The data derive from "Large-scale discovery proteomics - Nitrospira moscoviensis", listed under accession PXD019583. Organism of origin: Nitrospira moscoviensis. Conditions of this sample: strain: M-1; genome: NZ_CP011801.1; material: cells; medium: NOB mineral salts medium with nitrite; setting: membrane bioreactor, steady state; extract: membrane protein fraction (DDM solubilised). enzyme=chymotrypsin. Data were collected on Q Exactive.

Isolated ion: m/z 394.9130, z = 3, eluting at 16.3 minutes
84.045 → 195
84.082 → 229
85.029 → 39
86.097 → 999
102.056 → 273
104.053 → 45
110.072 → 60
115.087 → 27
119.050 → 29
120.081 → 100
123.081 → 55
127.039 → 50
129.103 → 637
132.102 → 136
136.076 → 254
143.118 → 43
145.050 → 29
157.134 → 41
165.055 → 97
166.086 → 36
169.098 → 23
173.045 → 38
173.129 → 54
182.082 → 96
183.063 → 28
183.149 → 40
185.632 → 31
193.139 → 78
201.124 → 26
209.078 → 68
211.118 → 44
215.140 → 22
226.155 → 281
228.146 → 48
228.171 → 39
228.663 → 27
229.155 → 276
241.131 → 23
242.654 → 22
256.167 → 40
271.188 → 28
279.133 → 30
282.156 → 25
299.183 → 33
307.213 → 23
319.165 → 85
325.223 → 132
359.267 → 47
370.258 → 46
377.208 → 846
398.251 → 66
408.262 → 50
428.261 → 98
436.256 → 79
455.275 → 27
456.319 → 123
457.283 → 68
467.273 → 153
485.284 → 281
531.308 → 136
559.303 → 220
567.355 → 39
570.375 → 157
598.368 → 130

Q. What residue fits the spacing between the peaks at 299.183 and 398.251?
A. The gap equals 99.068 and corresponds to valine (V), which has a residue mass of 99.068.

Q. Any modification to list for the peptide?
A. No, nothing to report.

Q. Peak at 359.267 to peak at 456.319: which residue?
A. The gap is 97.052, which matches proline (P), residue mass 97.053.

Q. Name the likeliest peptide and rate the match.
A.
* ARAVSIEPKVL: 99%

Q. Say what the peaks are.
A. 132.102 is y1+ | 359.267 is y3+ | 456.319 is y4+ | 228.663 is y4++ | 228.146 is b2+ | 299.183 is b3+ | 398.251 is b4+ | 485.284 is b5+ | 598.368 is b6+ | 567.355 is y5-H2O+ | 211.118 is b2-NH3+ | 282.156 is b3-NH3+ | 467.273 is b5-H2O+ | 271.188 is a3+ | 370.258 is a4+ | 570.375 is a6+ | 325.223 is internal PKV | 84.045 is imm(E-H2O) | 84.082 is imm(K-NH3) | 86.097 is imm(L/I) | 102.056 is imm(E)

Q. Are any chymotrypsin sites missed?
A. No missed cleavages.

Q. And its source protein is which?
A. ABC transporter, ATP-binding protein NrtD (NITMOv2_1273, A0A0K2G9Q5), residues 150 to 160.

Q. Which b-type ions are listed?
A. b2, b3, b4, b5 and b6.